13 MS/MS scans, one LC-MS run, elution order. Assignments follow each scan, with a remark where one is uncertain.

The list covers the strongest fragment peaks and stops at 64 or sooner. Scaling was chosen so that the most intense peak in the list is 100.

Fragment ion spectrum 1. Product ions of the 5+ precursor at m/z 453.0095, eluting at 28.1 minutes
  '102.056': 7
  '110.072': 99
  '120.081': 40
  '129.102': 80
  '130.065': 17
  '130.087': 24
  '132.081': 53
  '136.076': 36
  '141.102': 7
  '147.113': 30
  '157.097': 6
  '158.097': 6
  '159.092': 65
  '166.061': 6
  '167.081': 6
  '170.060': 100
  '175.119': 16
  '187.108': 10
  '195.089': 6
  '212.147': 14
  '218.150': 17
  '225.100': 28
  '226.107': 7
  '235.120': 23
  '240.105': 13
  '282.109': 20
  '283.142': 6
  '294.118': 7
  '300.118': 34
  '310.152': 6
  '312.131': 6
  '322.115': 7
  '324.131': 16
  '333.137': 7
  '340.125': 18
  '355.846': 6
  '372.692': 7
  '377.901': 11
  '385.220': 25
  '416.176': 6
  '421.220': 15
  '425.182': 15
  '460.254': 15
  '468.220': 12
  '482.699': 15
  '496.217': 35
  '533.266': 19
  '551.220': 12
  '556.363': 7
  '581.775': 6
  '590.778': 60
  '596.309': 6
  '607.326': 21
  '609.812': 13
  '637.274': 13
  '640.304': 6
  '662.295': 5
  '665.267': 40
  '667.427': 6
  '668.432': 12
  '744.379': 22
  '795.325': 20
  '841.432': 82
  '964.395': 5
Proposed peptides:
  WATHGEPSDVN[Deamidated]SHPHFNQAK isolated at M+1 | highly likely
Intensity explained: 53%
Source protein: Glutamine--fructose-6-phosphate aminotransferase [isomerizing] (glmS, Q18CK9)
Measured neutral mass: 2260.011 Da (M+1 peak)
Marked peaks:
102.056: immonium E
110.072: immonium H
120.081: immonium F
129.102: y1-18
130.087: y1-17
147.113: y1
159.092: immonium W
218.150: y2
282.109: int. PSD-18
300.118: int. PSD
310.152: int. ATH
322.115: int. N[Deamidated]SH-18
324.131: int. HGE
340.125: int. N[Deamidated]SH
355.846: y9^3
372.692: y6^2
421.220: y7^2
460.254: y4
533.266: y9^2
581.775: y10-18^2
590.778: y10^2
607.326: y5
744.379: y6
841.432: y7

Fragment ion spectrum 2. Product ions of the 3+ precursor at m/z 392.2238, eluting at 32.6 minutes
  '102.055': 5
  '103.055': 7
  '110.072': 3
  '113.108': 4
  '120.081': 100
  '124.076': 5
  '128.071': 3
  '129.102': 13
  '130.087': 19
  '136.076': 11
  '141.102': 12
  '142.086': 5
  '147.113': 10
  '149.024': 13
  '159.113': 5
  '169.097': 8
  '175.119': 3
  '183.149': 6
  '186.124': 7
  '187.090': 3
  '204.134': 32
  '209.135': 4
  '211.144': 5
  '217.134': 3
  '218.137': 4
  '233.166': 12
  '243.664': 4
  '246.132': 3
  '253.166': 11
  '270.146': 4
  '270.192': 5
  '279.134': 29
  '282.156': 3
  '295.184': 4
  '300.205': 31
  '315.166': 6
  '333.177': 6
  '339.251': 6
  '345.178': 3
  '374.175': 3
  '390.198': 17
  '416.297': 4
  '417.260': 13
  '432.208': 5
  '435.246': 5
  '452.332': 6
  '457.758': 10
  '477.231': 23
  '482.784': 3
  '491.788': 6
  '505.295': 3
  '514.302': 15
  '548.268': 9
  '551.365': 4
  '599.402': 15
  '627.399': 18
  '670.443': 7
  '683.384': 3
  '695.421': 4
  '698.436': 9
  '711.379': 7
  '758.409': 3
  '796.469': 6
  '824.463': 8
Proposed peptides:
  FLRPLASGE[Carbamidomethyl]K | more likely than not
Measured neutral mass: 1173.650 Da
Marked peaks:
120.081: immonium F
129.102: y1-18
130.087: y1-17
147.113: y1
183.149: int. PL-28
187.090: y3-17^2
209.135: b3^2
211.144: int. PL
233.166: a2
270.192: int. LR
315.166: y2-18
333.177: y2
390.198: y3
417.260: b3
457.758: y8^2
477.231: y4
505.295: y9-18^2
514.302: y9^2
548.268: y5
599.402: a5
627.399: b5
670.443: a6
698.436: b6
758.409: y7

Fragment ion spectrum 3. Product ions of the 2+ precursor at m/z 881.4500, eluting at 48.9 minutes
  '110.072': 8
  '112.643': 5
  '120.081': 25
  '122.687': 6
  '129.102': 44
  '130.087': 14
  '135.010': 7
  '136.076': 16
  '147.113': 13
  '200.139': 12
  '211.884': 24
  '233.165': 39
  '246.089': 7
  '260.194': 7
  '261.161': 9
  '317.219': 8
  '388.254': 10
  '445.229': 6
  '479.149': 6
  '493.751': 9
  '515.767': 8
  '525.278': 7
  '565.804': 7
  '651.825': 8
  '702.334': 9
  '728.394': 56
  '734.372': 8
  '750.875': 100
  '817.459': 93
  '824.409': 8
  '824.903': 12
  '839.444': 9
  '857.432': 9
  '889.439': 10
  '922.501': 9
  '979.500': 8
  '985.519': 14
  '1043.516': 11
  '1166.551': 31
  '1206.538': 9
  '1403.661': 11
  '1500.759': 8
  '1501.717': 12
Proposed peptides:
  IFPTGMEKEPNEAGLK isolated at M+1 | almost certain
Intensity explained: 55%
Source protein: 6-phospho-beta-glucosidase, bglA2 (bglA2, Q184T2)
Measured neutral mass: 1760.885 Da (M+1 peak)
Marked peaks:
120.081: immonium F
129.102: y1-18
130.087: y1-17
147.113: y1
233.165: a2
260.194: y2
261.161: b2
317.219: y3
388.254: y4
651.825: y12^2
702.334: y13^2
728.394: y7
750.875: y14^2
824.409: y15^2
857.432: y8
985.519: y9
1403.661: y13
1500.759: y14
1501.717: b14

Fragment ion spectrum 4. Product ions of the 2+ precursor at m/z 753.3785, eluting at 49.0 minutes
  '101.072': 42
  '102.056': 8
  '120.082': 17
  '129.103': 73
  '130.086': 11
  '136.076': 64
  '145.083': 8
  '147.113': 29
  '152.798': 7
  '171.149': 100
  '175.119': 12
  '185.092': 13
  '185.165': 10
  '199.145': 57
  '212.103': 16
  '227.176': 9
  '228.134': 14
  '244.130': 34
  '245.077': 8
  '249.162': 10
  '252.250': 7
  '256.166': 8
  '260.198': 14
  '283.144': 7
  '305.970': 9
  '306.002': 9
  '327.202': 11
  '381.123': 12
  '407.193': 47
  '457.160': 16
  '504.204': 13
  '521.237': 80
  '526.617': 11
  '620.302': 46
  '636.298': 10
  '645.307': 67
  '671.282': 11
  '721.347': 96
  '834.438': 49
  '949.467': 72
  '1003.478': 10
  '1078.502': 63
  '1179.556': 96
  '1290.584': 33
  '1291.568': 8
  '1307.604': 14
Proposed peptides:
  VVQTEDITVNYD[Dehydrated]K | highly likely
Mass error: +1.0 ppm
Intensity explained: 83%
Source protein: Oxidoreductase, NAD/FAD binding subunit (CD630_01760, Q18CR6)
Measured neutral mass: 1504.742 Da
Marked peaks:
101.072: immonium Q
102.056: immonium E
129.103: y1-18
130.086: y1-17
136.076: immonium Y
147.113: y1
171.149: a2
199.145: b2
228.134: int. VQ
244.130: y2
245.077: int. ED
327.202: b3
407.193: y3
504.204: y4-17
521.237: y4
620.302: y5
645.307: y11-18^2
721.347: y6
834.438: y7
949.467: y8
1078.502: y9
1179.556: y10
1290.584: y11-17
1307.604: y11

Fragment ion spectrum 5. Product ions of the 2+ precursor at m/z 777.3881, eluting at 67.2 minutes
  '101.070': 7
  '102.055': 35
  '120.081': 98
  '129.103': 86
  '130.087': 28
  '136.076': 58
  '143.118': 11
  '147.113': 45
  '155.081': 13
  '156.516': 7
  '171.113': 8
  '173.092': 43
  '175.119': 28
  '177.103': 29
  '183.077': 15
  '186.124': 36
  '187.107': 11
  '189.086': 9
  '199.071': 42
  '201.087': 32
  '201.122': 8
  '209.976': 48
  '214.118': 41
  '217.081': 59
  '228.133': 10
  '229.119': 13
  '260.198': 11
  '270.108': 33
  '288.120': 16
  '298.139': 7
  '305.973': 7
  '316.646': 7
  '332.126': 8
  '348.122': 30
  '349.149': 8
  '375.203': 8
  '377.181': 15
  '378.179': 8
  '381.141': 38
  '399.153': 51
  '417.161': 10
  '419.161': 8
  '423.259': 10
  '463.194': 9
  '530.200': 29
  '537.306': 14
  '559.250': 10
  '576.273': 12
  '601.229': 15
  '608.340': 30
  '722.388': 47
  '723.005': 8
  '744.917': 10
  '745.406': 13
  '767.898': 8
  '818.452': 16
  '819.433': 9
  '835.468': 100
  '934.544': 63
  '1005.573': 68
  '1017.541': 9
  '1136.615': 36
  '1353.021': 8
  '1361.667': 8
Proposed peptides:
  EASEMAVLNANYIK isolated at M+1 | almost certain
Intensity explained: 67%
Source protein: Probable glycine dehydrogenase (decarboxylating) subunit 2 (gcvPB, Q186L4)
Measured neutral mass: 1552.762 Da (M+1 peak)
Marked peaks:
102.055: a1
129.103: y1-18
130.087: y1-17
136.076: immonium Y
143.118: int. AV-28
147.113: y1
171.113: int. AV
173.092: a2
183.077: b2-18
189.086: int. SE-28
199.071: int. SE-18
201.087: b2
217.081: int. SE
228.133: int. LN
260.198: y2
270.108: b3-18
288.120: b3
332.126: int. EMA
348.122: int. SEM
349.149: int. ANY
399.153: b4-18
417.161: b4
419.161: int. ASEM
423.259: y3
463.194: int. NANY
530.200: b5-18
537.306: y4
601.229: b6-18
608.340: y5
722.388: y6
818.452: y7-17
835.468: y7
934.544: y8
1005.573: y9
1136.615: y10

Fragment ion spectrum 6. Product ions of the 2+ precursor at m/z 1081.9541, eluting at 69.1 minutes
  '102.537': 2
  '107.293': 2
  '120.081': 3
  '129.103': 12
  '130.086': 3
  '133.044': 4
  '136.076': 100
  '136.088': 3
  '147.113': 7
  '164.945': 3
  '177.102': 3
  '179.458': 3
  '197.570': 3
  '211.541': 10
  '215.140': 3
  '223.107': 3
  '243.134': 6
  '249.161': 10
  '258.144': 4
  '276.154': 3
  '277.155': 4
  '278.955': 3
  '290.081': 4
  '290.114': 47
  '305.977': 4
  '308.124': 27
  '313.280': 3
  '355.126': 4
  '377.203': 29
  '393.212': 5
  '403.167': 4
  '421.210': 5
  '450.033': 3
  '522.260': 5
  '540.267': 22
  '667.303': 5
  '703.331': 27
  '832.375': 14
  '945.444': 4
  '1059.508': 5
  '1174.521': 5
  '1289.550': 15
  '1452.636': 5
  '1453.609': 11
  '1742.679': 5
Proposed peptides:
  GSYLEC[Carbamidomethyl]YDDNLEYYTEK isolated at M+1 | almost certain
Intensity explained: 84%
Source protein: Cell surface protein cwp29 (cwp29, Q182K4)
Measured neutral mass: 2161.894 Da (M+1 peak)
Marked peaks:
129.103: y1-18
130.086: y1-17
133.044: immonium C(cam)
136.076: immonium Y
147.113: y1
215.140: int. LE-28
243.134: int. LE
249.161: int. YL-28
258.144: y2-18
276.154: y2
277.155: int. YL
290.081: int. EC[Carbamidomethyl]
290.114: b3-18
308.124: b3
377.203: y3
393.212: a4
403.167: int. LEC[Carbamidomethyl]
421.210: b4
522.260: y4-18
540.267: y4
703.331: y5
832.375: y6
945.444: y7
1059.508: y8
1174.521: y9
1289.550: y10
1452.636: y11

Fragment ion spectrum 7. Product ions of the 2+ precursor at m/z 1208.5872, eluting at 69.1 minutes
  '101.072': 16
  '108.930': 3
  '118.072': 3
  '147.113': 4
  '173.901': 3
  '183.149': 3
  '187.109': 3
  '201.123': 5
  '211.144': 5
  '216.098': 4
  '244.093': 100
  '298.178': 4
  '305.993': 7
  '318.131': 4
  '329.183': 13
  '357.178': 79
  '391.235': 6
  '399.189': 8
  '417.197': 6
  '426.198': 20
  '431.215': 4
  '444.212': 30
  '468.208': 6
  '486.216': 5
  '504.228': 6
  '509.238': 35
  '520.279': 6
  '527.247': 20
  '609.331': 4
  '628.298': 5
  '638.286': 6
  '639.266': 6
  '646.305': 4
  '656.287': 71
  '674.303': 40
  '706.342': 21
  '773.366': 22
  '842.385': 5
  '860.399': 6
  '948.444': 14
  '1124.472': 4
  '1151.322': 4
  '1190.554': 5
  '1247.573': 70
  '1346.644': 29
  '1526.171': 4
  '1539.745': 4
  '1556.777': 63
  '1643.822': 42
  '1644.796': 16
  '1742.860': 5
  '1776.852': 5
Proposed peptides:
  [Carbamidomethyl]-ADISTEVSPIVGNQNQGEEMIK | more likely than not
Measured neutral mass: 2415.160 Da
Marked peaks:
101.072: a1
147.113: y1
183.149: int. PI-28
187.109: int. VS
201.123: int. IS
211.144: int. PI
216.098: a2
244.093: b2
298.178: int. SPI
318.131: int. STE
329.183: a3
357.178: b3
391.235: y3
417.197: int. DIST
426.198: b4-18
431.215: int. ISTE
444.212: b4
520.279: y4
527.247: b5-18
646.305: a6
656.287: b6-18
674.303: b6
706.342: y6
773.366: b7
842.385: b8-18
860.399: b8
948.444: y8
1190.554: y10
1247.573: y11
1346.644: y12
1539.745: y14-17
1556.777: y14
1643.822: y15
1742.860: y16

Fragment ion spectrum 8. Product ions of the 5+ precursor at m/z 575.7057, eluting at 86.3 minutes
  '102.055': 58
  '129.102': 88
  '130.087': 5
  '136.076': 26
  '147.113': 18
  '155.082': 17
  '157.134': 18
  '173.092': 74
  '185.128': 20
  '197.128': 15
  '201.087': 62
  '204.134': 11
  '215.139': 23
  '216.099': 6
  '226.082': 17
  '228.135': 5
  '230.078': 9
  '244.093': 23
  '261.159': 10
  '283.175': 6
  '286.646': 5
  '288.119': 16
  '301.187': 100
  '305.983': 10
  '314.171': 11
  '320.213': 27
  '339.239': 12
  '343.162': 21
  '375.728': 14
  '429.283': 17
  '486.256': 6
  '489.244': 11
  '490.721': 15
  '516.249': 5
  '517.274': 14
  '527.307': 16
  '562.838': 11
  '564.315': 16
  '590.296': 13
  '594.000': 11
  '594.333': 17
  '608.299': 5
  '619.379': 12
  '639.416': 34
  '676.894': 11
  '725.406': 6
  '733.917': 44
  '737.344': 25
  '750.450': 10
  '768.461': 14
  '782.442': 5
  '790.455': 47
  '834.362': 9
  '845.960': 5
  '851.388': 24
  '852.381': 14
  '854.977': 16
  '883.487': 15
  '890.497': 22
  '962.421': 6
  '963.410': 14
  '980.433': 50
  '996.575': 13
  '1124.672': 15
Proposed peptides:
  KYNTTENEIAELNDIKLDEPIKPGK isolated at M+2 | almost certain
Intensity explained: 89%
Source protein: Spore coat protein (sipL, Q181G7)
Measured neutral mass: 2873.492 Da (M+2 peak)
Marked peaks:
102.055: immonium E
129.102: y1-18
130.087: y1-17
136.076: immonium Y
147.113: y1
155.082: int. PG
157.134: int. IA-28
173.092: int. AE-28
185.128: int. IA
201.087: int. AE
204.134: y2
216.099: int. NT
226.082: int. EN-18
228.135: int. LN
230.078: int. ND
244.093: int. EN
283.175: y3-18
301.187: y3
314.171: int. EIA
320.213: y6^2
339.239: int. PIK
343.162: int. LND
375.728: y7-18^2
429.283: y4
486.256: int. KLDE
489.244: b4-18
490.721: b8^2
527.307: y14^3
562.838: y10^2
590.296: b5-18
594.000: y16^3
594.333: y16^3+i
608.299: b5
619.379: y11^2
639.416: y6
676.894: y12^2
725.406: y13-17^2
733.917: y13^2
737.344: b6
750.450: y7-18
768.461: y7
790.455: y14^2
834.362: b7-17
851.388: b7
854.977: y15^2
883.487: y8
890.497: y16^2
962.421: b8-18
963.410: b8-17
980.433: b8
996.575: y9
1124.672: y10

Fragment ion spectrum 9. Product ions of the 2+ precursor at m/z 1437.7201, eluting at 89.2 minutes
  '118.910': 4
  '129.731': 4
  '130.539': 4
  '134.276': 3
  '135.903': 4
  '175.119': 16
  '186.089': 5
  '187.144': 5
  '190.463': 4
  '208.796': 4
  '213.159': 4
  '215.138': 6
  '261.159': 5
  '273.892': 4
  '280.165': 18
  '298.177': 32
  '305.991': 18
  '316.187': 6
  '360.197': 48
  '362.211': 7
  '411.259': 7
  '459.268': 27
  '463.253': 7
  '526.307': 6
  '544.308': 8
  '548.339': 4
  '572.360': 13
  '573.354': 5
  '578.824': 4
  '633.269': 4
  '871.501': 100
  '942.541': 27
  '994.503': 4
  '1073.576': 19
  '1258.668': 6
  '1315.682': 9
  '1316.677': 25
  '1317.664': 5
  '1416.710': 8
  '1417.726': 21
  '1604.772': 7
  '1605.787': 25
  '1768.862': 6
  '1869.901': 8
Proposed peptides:
  ITTIFVNNTTYGMTGGQMAPTTLVGQR isolated at M+2 | more likely than not
  ITTIFVNNTTYGMTGGQ[Deamidated]MAPTTLVGQR isolated at M+1 | less likely
  ITTIFVN[Deamidated]NTTYGMTGGQMAPTTLVGQR isolated at M+1 | less likely
  ITTIFVNN[Deamidated]TTYGMTGGQMAPTTLVGQR isolated at M+1 | less likely
Source protein: Ferredoxin/flavodoxin oxidoreductase,beta subunit (CD630_01170, Q18CK7)
Measured neutral mass: 2873.426 Da (M+2 peak)
Marked peaks (first sequence):
175.119: y1
186.089: int. GQ
187.144: a2
213.159: int. LV
215.138: b2
261.159: int. IF
298.177: b3-18
316.187: b3
360.197: y3
362.211: int. TIF
411.259: b4-18
459.268: y4
463.253: int. TTIF
572.360: y5
871.501: y8
942.541: y9
1073.576: y10
1258.668: y12
1315.682: y13
1316.677: y13+i
1416.710: y14
1417.726: y14+i
1604.772: y16
1605.787: y16+i

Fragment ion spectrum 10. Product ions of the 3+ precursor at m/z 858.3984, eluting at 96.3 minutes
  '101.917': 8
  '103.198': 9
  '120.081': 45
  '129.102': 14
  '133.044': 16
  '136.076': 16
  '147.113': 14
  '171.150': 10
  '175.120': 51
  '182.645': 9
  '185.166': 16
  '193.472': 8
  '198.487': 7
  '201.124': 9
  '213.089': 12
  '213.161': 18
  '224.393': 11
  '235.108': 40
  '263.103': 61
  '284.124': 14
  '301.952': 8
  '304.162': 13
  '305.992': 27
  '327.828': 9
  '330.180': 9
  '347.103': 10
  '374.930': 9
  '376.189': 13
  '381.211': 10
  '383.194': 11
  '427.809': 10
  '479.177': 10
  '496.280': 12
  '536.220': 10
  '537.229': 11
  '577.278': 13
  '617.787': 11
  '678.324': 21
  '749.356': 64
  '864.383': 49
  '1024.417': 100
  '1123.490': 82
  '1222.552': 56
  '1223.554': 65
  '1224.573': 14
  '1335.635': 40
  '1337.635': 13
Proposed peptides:
  DFIC[Carbamidomethyl]FGNPDAVIVVC[Carbamidomethyl]DATC[Carbamidomethyl]LER isolated at M+2 | almost certain
Intensity explained: 76%
Source protein: Ferrous iron transport protein B (feoB, Q18C39)
Measured neutral mass: 2572.173 Da (M+2 peak)
Marked peaks:
120.081: immonium F
133.044: immonium C(cam)
175.120: y1
185.166: int. VI-28
213.089: int. PD
213.161: int. VI
235.108: a2
263.103: b2
284.124: int. PDA
304.162: y2
347.103: int. C[Carbamidomethyl]DA
376.189: b3
383.194: int. PDAV
496.280: int. PDAVI
536.220: b4
577.278: y4
678.324: y5
749.356: y6
864.383: y7
1024.417: y8
1123.490: y9
1222.552: y10
1223.554: y10+i
1335.635: y11

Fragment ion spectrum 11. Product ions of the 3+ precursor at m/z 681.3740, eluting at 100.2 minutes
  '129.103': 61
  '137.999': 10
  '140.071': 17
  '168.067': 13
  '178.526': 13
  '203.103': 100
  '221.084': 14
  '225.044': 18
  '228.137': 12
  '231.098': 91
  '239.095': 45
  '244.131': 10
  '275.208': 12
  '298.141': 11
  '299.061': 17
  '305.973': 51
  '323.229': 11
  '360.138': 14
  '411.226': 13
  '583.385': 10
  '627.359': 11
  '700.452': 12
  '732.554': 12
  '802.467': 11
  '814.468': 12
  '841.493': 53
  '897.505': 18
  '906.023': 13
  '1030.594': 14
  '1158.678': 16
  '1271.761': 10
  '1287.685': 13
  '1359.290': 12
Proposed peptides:
  TEEPEAIIKDILEGIDKK isolated at M+1 | highly likely
Intensity explained: 60%
Source protein: UDP-N-acetylmuramoyl-L-alanyl-D-glutamate--2,6-diaminopimelate ligase (murE, Q182Z8)
Measured neutral mass: 2041.100 Da (M+1 peak)
Marked peaks:
129.103: y1-18
203.103: a2
231.098: b2
244.131: int. KD
275.208: y2
298.141: int. PEA
360.138: b3
411.226: int. PEAI
802.467: y7
841.493: y15^2
897.505: y16-17^2
906.023: y16^2
1030.594: y9
1158.678: y10
1271.761: y11

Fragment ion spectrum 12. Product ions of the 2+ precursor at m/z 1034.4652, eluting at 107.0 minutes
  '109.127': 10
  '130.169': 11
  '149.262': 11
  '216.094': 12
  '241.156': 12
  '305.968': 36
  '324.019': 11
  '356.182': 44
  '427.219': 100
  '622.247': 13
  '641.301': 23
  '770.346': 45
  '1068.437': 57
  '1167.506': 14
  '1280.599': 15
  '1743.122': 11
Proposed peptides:
  [Formyl]-IVDAMTELVSMDIC[Carbamidomethyl]EDAK | about even
Measured neutral mass: 2066.916 Da
Marked peaks:
241.156: b2
356.182: b3
427.219: b4
622.247: y5
641.301: b6-18
770.346: b7-18
1068.437: y9
1167.506: y10
1280.599: y11

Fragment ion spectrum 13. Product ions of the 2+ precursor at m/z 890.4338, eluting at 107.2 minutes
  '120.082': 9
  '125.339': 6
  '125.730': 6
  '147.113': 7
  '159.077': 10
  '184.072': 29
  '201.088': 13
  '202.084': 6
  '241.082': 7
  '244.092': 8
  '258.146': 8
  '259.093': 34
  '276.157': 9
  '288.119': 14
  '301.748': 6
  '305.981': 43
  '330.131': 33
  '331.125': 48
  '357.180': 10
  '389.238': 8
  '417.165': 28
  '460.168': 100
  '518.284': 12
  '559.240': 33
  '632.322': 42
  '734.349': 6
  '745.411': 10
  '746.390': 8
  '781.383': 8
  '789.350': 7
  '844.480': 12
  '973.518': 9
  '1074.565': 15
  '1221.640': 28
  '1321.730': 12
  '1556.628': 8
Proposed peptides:
  [Carbamyl]-SAEEVFTEVLNEIEK | highly likely
Mass error: -2.5 ppm
Intensity explained: 77%
Source protein: Aspartokinase (dapG, Q18BI5)
Measured neutral mass: 1778.853 Da
Marked peaks:
120.082: immonium F
147.113: y1
184.072: b2-18
201.088: int. AE
202.084: b2
241.082: int. EE-18
244.092: int. NE
258.146: y2-18
259.093: int. EE
276.157: y2
330.131: int. AEE
331.125: b3
357.180: int. LNE
389.238: y3
460.168: b4
518.284: y4
559.240: b5
632.322: y5
745.411: y6
781.383: y13-17^2
789.350: b7-18
844.480: y7
973.518: y8
1074.565: y9
1221.640: y10

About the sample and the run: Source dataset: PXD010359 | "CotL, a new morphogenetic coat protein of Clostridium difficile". Taxon: Clostridioides difficile 630. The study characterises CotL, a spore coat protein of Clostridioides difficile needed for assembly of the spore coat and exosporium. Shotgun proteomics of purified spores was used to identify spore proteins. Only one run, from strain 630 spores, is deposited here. Recorded for this sample: strain: 630; material: spores; extract: total spore proteins, urea 8 M. The protein sample was treated with trypsin for digestion. The instrument in this experiment was Q Exactive HF; ions were fragmented by HCD.